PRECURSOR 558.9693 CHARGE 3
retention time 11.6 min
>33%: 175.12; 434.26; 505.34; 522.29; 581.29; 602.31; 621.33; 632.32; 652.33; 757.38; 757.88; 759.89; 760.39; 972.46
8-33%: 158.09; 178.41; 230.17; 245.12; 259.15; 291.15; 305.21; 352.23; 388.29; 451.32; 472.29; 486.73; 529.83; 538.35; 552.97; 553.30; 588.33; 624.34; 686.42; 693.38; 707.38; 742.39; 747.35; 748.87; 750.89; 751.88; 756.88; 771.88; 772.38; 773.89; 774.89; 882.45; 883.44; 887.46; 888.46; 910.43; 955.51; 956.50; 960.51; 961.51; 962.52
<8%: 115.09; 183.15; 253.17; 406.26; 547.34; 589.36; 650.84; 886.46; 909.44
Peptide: [TMTpro]-EIRPQDC[Carbamidomethyl]PISR
Chance of being right: 0.99
Modified residues: a TMTpro tag on the N-terminus and carbamidomethylation on C7
Calculated monoisotopic mass: 1673.8844 Da
Precursor mass error: +1.0 ppm
Bonds covered: 9 of 10
Taxon: Homo sapiens
Observed mass: 1673.886 Da
Stretches of unproven order: P4-Q5
Matched peaks: y(1)-NH3 158.09, y(1) 175.12, y(2)-NH3 245.12, whole tag 305.21, b(3)^2 352.23, a(1) 406.26, b(1) 434.26, y(4) 472.29, y(8)^2 486.73, b(6)^2 522.29, b(2) 547.34, prec-H2O^3 552.97, prec-NH3^3 553.30, b(7)^2 602.31, y(10)^2 621.33, y(5) 632.32, b(8)^2 650.84, b(3)-NH3 686.42, b(9)^2 707.38, y(6) 747.35, b(10)^2 750.89, y(8) 972.46

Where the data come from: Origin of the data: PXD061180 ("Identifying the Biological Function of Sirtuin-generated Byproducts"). Species: Homo sapiens. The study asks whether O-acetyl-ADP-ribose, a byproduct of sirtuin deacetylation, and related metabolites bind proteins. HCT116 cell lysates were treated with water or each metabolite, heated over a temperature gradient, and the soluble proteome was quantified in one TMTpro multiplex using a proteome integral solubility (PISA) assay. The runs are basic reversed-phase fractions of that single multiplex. Conditions of this sample: strain: HCT116; material: cell lysate; extract: soluble fraction after 48-58 °C heat gradient; multiplexed treatments: water control, O-acetyl-ADP-ribose, ADP-ribose, nicotinamide, NAD, AMP (1 mM each). The sample was digested using trypsin. The spectra come from Orbitrap Fusion Lumos, and fragmentation was by HCD.